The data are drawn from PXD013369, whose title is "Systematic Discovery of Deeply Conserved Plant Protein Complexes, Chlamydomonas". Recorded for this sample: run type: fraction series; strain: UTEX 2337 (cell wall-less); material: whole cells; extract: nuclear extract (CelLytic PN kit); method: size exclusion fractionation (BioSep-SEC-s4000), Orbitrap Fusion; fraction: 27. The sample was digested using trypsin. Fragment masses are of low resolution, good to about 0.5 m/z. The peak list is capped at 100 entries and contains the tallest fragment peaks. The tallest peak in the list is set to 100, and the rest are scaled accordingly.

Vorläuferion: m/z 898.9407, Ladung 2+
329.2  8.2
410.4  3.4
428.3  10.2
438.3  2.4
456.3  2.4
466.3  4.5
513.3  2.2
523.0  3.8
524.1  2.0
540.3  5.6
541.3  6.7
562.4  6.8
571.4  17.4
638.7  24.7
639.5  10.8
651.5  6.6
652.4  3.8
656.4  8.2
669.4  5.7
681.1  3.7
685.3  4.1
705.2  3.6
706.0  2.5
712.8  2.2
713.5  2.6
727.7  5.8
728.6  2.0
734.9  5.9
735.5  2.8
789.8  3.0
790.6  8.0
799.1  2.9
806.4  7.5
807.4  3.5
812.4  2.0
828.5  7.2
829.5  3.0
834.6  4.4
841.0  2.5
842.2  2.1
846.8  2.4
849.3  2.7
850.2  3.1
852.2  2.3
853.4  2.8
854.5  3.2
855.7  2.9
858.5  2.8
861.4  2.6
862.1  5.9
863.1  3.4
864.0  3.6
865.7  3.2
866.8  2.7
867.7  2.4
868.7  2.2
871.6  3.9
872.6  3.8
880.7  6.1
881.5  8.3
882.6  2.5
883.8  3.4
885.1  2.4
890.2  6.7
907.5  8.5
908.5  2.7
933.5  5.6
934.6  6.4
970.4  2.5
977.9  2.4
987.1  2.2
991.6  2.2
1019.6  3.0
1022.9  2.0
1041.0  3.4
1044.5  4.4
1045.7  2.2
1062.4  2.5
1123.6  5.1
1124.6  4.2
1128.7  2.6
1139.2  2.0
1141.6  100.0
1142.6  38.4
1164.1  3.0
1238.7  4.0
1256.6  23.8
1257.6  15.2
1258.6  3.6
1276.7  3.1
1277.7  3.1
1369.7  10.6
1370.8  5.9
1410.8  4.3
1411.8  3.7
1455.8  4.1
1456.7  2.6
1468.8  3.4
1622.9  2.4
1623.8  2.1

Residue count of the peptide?
It has 15 residues.

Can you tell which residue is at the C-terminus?
Arginine (R)

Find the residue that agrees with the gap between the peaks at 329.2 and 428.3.
Observed 99.1, residue mass 99.1, matched to valine (V).

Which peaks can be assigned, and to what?
540.3  y4
669.4  y5
806.4  y6
907.5  y7
1044.5  y8
1141.6  y9
571.4  y9++
1256.6  y10
1369.7  y11
1468.8  y12
329.2  b3
428.3  b4
541.3  b5
656.4  b6
991.6  b9
1128.7  b10
1622.9  b14
1123.6  y9-H2O
410.4  b4-H2O
735.5  b7-H2O
513.3  a5
807.4  y6 isotope
908.5  y7 isotope
1045.7  y8 isotope
1142.6  y9 isotope
1370.8  y11 isotope
1623.8  b14 isotope

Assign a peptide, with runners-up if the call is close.
SLQVIDPHTHEYMAR (99%)

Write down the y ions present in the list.
y4, y5, y6, y7, y8, y9, y10, y11 and y12.

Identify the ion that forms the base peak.
The ion y9 accounts for m/z 1141.6: the last 9 residues (PHTHEYMAR), charge 1+.